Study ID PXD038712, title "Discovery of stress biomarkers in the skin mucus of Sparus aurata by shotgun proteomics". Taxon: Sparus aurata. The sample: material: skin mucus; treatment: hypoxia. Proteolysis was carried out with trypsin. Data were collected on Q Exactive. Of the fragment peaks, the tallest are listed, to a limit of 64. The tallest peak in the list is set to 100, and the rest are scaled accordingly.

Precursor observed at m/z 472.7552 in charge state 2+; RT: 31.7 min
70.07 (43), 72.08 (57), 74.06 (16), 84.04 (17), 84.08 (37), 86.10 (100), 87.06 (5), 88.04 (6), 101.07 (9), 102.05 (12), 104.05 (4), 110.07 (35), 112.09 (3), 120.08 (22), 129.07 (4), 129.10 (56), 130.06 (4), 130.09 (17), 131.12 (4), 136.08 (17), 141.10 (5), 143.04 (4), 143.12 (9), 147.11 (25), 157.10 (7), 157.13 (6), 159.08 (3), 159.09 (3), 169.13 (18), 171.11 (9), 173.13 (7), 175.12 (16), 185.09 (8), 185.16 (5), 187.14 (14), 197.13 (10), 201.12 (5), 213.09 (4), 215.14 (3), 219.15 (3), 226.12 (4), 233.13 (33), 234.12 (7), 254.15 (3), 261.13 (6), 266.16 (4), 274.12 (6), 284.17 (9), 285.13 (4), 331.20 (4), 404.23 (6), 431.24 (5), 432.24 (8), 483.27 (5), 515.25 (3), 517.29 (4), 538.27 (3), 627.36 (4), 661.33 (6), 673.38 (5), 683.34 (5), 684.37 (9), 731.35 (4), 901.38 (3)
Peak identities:
70.07  imm P
72.08  imm V
84.08  imm K-NH3
86.10  imm L/I
104.05  imm M
110.07  imm H
120.08  imm F
129.10  y1-H2O
130.09  y1-NH3
143.12  IG-CO internal
147.11  y1
171.11  IG internal
197.13  b2-CH4SO
233.13  a2
254.15  b3-CH4SO
261.13  b2
266.16  y2-H2O
284.17  y2
285.13  FH internal
431.24  y3
627.36  y5
661.33  b6
684.37  y6
Best candidate: M[Oxidation]IGPVFHK
Probability: 0.99
Runners-up: none
PTMs: oxidation on M1; Formula: C44H69N11O10S; Monoisotopic mass: 943.4950 Da; Mass error: +0.9 ppm; Explained intensity: 65%; Cleavages seen: 5 of 7; From protein: Thioredoxin (txnb, A0A671UH17); Position in protein: 38-45; Organism: Sparus aurata; Residues the ladder does not order: M1-I2, P4-V5